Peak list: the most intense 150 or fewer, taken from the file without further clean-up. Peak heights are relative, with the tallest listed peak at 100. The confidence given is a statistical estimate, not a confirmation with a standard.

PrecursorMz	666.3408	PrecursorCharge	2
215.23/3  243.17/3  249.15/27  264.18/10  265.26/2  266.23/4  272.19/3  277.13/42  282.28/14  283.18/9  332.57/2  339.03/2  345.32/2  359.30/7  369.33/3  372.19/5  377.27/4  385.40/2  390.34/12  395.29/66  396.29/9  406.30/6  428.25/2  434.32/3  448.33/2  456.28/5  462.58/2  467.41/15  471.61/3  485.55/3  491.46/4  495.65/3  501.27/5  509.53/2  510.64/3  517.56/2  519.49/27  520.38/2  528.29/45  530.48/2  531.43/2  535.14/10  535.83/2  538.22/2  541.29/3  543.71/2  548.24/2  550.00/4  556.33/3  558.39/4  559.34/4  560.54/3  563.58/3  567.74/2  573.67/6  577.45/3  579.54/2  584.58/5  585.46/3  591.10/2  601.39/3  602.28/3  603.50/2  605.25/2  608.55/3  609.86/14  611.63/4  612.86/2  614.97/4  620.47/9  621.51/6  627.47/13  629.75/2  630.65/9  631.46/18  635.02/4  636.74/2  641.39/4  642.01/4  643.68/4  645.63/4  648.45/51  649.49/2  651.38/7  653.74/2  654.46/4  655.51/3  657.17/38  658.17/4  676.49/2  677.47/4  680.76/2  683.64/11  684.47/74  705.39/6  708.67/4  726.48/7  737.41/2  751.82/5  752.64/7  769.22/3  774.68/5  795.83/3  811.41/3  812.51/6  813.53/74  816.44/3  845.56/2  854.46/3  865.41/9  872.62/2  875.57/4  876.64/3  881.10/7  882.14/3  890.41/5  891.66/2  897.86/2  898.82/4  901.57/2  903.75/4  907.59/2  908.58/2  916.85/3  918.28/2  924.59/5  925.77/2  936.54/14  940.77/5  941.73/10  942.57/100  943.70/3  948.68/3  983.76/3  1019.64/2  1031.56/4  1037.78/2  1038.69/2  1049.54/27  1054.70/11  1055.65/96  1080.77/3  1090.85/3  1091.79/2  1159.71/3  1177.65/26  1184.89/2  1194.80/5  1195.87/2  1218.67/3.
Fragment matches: a2+ at 249.15, y2-NH3+ at 266.23, b2+ at 277.13, b3+ at 390.34, y4+ at 467.41, b4+ or y9-H2O++ at 519.49, y9++ at 528.29, y10++ at 609.86, a5+ at 620.47, y5+ at 627.47, b5+ at 648.45, b5+ 13C at 649.49, prec-H2O++ at 657.17, y6+ at 684.47, b6+ at 705.39, y7+ at 813.53, b7+ at 865.41, y8-H2O+ at 924.59, y8-H2O+ 13C at 925.77, b8+ at 936.54, y8+ at 942.57, y8+ 13C at 943.70, b9-H2O+ at 1031.56, b9+ at 1049.54, y9+ at 1055.65, b10-H2O+ at 1159.71, b10+ at 1177.65, y10+ at 1218.67
Best candidate: LYIEEGC[Carbamidomethyl]AIQK[Label:13C(6)15N(2)], very strong
PTMs: carbamidomethylation on C7 and a heavy SILAC label on K11; Calculated monoisotopic mass: 1330.6682 Da; Bond coverage: 10 of 10; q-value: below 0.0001; Taxon: Staphylococcus aureus; Observed mass: 1330.667 Da; Stretches of unproven order: none

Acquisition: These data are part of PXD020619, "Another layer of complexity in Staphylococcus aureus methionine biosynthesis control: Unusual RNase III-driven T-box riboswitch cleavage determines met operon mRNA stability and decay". In terms of species, the sample is from Staphylococcus aureus subsp. aureus str. Newman. Digestion: trypsin. The data were collected using CID fragmentation. Fragment masses are of low resolution, good to about 0.5 m/z.